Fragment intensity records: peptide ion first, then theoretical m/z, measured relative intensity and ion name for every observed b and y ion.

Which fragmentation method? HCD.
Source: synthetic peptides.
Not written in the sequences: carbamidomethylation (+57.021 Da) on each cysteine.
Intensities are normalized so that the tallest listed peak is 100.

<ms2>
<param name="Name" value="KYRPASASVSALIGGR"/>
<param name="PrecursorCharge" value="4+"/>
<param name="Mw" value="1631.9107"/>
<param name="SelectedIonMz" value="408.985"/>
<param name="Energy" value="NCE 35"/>
<moz>175.119 201.627 232.140 289.162 352.198 387.716 402.246 431.233 448.267 480.767 502.279 515.330 524.283 559.801 586.367 616.357 673.399 703.389 774.426 861.458 960.526 1118.595</moz>
<h>31 5 6 100 1 4 78 21 2 9 1 12 13 6 6 2 2 2 6 9 2 4</h>
<ann>"y1" "y4^2+" "y2" "y3" "b6^2+" "b7^2+" "y4" "b8^2+" "b3" "b9^2+" "y15^3+" "y5" "b10^2+" "b11^2+" "y6" "b5" "y7" "b6" "b7" "b8" "b9" "b11"</ann>
</ms2>

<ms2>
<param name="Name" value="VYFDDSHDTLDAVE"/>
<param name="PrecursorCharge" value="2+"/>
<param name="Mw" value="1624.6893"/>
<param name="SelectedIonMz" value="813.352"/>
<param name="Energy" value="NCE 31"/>
<moz>148.060 247.129 263.139 318.166 410.207 525.234 540.717 654.773 682.286 690.291 864.352 979.379 986.443 1080.427 1193.511 1216.496 1308.538 1363.565 1379.575 1478.643</moz>
<h>83 85 97 4 8 3 5 77 3 9 11 21 4 29 19 26 82 13 100 5</h>
<ann>"y1" "y2" "b2" "y3" "b3" "b4" "b9^2+" "b11^2+" "y12^2+" "b12^2+" "b7" "b8" "y9" "b9" "b10" "y11" "b11" "y12" "b12" "b13"</ann>
</ms2>

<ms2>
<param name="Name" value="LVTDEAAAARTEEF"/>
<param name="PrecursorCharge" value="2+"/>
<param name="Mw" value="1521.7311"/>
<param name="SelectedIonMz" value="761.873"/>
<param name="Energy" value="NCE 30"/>
<moz>213.160 314.207 429.234 558.277 629.314 681.320 700.351 752.357 823.394 894.432 965.469 1094.511 1209.538 1310.586 1409.654</moz>
<h>66 13 8 6 5 3 4 24 42 58 59 32 32 100 4</h>
<ann>"b2" "b3" "b4" "b5" "b6" "y5" "b7" "y6" "y7" "y8" "y9" "y10" "y11" "y12" "y13"</ann>
</ms2>

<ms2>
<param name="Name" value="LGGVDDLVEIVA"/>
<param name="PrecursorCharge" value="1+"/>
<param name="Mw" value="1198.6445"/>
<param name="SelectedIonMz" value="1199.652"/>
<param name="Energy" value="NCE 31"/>
<moz>189.123 228.134 327.203 442.230 557.257 670.341 769.409 898.452 1011.536</moz>
<h>5 10 17 43 100 81 39 91 20</h>
<ann>"y2" "b3" "b4" "b5" "b6" "b7" "b8" "b9" "b10"</ann>
</ms2>